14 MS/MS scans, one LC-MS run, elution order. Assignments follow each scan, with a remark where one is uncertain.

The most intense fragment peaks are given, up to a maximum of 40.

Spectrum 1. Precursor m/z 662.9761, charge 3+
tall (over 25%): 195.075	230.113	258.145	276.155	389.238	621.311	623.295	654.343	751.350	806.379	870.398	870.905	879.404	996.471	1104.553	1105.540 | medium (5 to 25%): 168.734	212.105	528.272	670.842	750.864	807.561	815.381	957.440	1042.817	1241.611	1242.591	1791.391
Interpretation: TQEQC[Carbamidomethyl]VHNETKNELEK - 0.90
Modified residues: carbamidomethylation on C5; Monoisotopic mass: 1985.9113 Da; Error: -2.4 ppm; Intensity explained: 56%; From protein: Dynamin-like GTPase OPA1, mitochondrial (OPA1, O60313); Protein's organism: Homo sapiens; Measured neutral mass: 1985.906 Da; Order not fixed by the main ion series: T1-Q2, E3-Q4, N8-E13, E15-K16
Explained peaks: b2-H2O 212.105; b2 230.113; y2-H2O 258.145; y2 276.155; y3 389.238; y10++ 621.311; y11++ 670.842; y12++ 750.864; y13-NH3++ 806.379; y14-H2O++ 870.398; y14++ 879.404; y9 1104.553; y10 1241.611

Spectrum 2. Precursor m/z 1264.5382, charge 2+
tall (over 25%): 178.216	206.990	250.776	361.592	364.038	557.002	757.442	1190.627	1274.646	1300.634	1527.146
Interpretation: C[Carbamidomethyl]SDGWSFDATTLDDNGTMLFFK - 0.45; something unlisted - 0.55
Measured neutral mass: 2527.062 Da
Explained peaks: y11 1300.634

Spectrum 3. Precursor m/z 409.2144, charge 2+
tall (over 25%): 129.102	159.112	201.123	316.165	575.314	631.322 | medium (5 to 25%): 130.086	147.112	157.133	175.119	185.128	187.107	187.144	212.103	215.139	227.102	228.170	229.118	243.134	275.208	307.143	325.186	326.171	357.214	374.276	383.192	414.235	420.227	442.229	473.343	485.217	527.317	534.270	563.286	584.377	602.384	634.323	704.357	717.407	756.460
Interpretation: SVPNLC[Carbamidomethyl]K - 0.99
Modified residues: carbamidomethylation on C6; Monoisotopic mass: 816.4164 Da; Error: -2.6 ppm; Intensity explained: 51%; From protein: Low-density lipoprotein receptor-related protein 2 (LRP2, P98164); Protein's organism: Homo sapiens; Measured neutral mass: 816.414 Da; Order not fixed by the main ion series: S1-V2
Explained peaks: y1-H2O 129.102; y1-NH3 130.086; y1 147.112; a2 159.112; b2 187.107; y2 307.143; y5++ 316.165; PNL internal 325.186; y3 420.227; PNLC[Carbamidomethyl] internal 485.217; y4 534.270; y5 631.322
Further peaks fit a co-eluting peptide: LKDIGPEVVKK, charge 3, m/z 409.25; its peaks: y2 275.208; b3 357.214; y3 374.276; y4 473.343; b5 527.317; y5 602.384; y7 756.460

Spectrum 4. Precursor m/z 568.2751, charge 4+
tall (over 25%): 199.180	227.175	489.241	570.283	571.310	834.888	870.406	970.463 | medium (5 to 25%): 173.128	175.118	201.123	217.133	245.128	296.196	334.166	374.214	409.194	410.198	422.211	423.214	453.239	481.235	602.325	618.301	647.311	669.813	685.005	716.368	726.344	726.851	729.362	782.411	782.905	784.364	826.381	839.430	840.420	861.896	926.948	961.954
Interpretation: no confident match
Measured neutral mass: 2269.071 Da

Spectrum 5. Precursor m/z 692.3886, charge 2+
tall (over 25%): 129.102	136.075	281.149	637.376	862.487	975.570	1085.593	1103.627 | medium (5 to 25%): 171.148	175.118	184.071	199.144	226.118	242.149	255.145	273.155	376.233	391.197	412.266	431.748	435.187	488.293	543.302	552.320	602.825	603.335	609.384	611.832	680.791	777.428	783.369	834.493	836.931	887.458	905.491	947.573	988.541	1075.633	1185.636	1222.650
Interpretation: not identified
Measured neutral mass: 1382.763 Da

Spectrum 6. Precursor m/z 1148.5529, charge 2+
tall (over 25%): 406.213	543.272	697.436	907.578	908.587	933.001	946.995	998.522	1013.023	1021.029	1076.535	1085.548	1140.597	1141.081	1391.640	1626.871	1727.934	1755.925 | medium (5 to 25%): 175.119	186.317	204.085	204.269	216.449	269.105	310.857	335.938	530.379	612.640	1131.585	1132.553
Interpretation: no peptide assigned
Measured neutral mass: 2295.091 Da

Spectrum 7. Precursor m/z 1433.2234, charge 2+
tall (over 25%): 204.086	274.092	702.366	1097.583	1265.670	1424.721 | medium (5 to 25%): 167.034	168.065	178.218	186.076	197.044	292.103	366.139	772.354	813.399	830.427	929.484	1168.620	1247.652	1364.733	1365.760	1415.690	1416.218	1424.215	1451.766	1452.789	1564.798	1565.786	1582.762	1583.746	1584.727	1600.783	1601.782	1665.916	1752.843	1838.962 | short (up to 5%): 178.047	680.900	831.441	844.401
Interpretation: QKGDTPASATAGDTLSVPAPAVQPEESLK - 0.90
Modified residues: none; Monoisotopic mass: 2864.4403 Da; Error: -2.8 ppm; Intensity explained: 61%; From protein: Isoform 2 of MICOS complex subunit MIC60 (IMMT, Q16891-2); Protein's organism: Homo sapiens; Measured neutral mass: 2864.432 Da; Order not fixed by the main ion series: Q1-D13, T14-L15, P20-A21, P24-K29
Explained peaks: y6 702.366; y7-NH3 813.399; y7 830.427; y8 929.484; y10 1097.583; y11 1168.620; y12-H2O 1247.652; y12 1265.670; y13 1364.733; precursor-H2O++ 1424.215; precursor-NH3++ 1424.721; y14 1451.766; b17-H2O 1582.762; b17-NH3 1583.746; b17 1600.783; b17 13C 1601.782; y16 1665.916

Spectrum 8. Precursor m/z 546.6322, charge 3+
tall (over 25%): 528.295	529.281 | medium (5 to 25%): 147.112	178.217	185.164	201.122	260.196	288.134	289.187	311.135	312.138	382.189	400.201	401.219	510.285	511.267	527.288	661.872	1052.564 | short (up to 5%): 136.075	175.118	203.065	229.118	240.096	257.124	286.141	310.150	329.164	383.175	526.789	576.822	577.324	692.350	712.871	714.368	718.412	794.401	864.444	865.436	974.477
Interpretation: SDIGLVGNHIDVLTGK - 0.90
Modified residues: none; Monoisotopic mass: 1636.8784 Da; Error: -2.2 ppm; Intensity explained: 12%; From protein: ER degradation-enhancing alpha-mannosidase-like protein 2 (EDEM2, Q9BV94); Protein's organism: Homo sapiens; Measured neutral mass: 1636.875 Da; Order not fixed by the main ion series: S1-D2, G4-L5, G7-G15
Explained peaks: y1 147.112; y4-NH3++ 201.122; b2 203.065; y10++ 527.288; y11++ 576.822; y11++ 13C 577.324; y13++ 661.872; y14++ 718.412

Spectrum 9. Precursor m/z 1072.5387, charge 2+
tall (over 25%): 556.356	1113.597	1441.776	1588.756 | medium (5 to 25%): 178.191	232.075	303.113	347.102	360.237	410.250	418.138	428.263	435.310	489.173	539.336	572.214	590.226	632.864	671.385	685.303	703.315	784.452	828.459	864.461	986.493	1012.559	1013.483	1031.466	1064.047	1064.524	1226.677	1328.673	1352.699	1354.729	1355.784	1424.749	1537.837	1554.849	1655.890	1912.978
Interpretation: no peptide assigned
Measured neutral mass: 2143.063 Da

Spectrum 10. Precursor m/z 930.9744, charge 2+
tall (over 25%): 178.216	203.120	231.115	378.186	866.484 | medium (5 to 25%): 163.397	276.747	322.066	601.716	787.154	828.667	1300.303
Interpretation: MVFFVQNEPPHQIFK - 0.60; something unlisted - 0.40
Measured neutral mass: 1859.934 Da
Explained peaks: a2 203.120; b2 231.115; b3 378.186; y7 866.484

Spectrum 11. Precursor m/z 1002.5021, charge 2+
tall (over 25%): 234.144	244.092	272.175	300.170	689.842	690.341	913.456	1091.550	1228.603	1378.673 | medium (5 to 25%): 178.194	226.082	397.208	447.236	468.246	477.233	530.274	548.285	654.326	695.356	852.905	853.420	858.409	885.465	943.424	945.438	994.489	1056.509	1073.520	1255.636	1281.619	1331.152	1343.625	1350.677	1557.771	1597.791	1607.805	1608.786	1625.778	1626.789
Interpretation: LWFTLDHPPKDWAYSK - 0.99
Modified residues: none; Monoisotopic mass: 2002.9941 Da; Error: -2.2 ppm; Intensity explained: 52%; From protein: NADH-cytochrome b5 reductase 1 (CYB5R1, Q9UHQ9); Protein's organism: Homo sapiens; Measured neutral mass: 2002.990 Da; Order not fixed by the main ion series: L1-W2, P9-D11, S15-K16
Explained peaks: y2 234.144; a2 272.175; b2 300.170; y3 397.208; b3 447.236; y4 468.246; FTLD internal 477.233; b4-H2O 530.274; b4 548.285; y5 654.326; a7 885.465; b7 913.456; y8 994.489; y9 1091.550; y10 1228.603; y11 1343.625; b11 1350.677; y13 1557.771; b13 1607.805
Further peaks fit a co-eluting peptide: ENVPENSRPATGYPLPPQIFNESQYR, charge 3, m/z 1001.82; its peaks: b2 244.092; y7 943.424; y8 1056.509; y10 1281.619; y11 1378.673

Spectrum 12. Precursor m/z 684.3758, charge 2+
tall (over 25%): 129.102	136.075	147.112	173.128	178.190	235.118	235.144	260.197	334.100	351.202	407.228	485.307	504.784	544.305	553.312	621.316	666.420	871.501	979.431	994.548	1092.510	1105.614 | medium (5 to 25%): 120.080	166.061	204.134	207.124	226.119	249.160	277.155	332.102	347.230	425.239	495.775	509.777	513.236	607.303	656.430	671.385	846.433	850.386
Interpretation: none found
Measured neutral mass: 1366.737 Da

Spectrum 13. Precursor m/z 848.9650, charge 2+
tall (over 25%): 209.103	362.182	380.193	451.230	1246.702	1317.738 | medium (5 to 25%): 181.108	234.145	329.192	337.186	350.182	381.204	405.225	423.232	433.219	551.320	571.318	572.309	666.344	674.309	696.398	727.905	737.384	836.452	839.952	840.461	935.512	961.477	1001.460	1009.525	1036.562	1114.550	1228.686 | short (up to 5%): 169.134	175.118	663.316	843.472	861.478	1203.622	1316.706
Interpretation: ELHAPLTVVADGLFSK - 0.99
Modified residues: none; Monoisotopic mass: 1695.9196 Da; Error: -2.4 ppm; Intensity explained: 77%; From protein: Squalene monooxygenase (SQLE, Q14534); Protein's organism: Homo sapiens; Measured neutral mass: 1695.915 Da; Order not fixed by the main ion series: E1-L2, P5-L6, S15-K16
Explained peaks: HA-CO internal 181.108; HA internal 209.103; y2 234.145; b3-H2O 362.182; b3 380.193; a4 423.232; b4-H2O 433.219; b4 451.230; y5 551.320; y6 666.344; y14++ 727.905; y7 737.384; y8 836.452; precursor-H2O++ 839.952; precursor-NH3++ 840.461; b8-H2O 843.472; b8 861.478; y9 935.512; y10 1036.562; b12 1203.622; y12-H2O 1228.686; y12 1246.702; b13 1316.706; y13 1317.738
Further peaks fit a co-eluting peptide: EGDAHPLGALPVGTLINNVESEPGR, charge 3, m/z 848.10; its peaks: y1 175.118; y3 329.192; y6 674.309; b10 961.477; y9 1001.460; y10 1114.550

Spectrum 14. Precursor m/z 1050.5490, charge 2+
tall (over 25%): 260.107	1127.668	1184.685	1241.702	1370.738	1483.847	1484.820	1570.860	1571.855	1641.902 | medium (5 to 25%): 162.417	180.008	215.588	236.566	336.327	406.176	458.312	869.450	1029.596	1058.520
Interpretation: MQAQASIEGGPQLSMLGLLR - 0.90
Modified residues: none; Monoisotopic mass: 2099.0867 Da; Error: -1.6 ppm; Intensity explained: 69%; From protein: Mitochondrial adenyl nucleotide antiporter SLC25A23 (SLC25A23, Q9BV35); Protein's organism: Homo sapiens; Measured neutral mass: 2099.083 Da; Order not fixed by the main ion series: M1-Q2, A3-Q4, P11-L16, G17-R20
Explained peaks: b2 260.107; y4 458.312; y10 1127.668; y11 1184.685; y12 1241.702; y13 1370.738; y14 1483.847; y15 1570.860; y15 13C 1571.855; y16 1641.902

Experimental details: The sample analysed here came from Homo sapiens. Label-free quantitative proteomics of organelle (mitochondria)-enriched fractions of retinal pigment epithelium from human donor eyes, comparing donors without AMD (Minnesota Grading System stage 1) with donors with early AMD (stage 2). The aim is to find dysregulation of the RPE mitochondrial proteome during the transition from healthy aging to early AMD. Recorded for this sample: material: retinal pigment epithelium, organelle-enriched fraction; clinical group: no AMD (Minnesota Grading System stage 1). The peptides come from proteins digested with trypsin. Spectra from Orbitrap Fusion Lumos.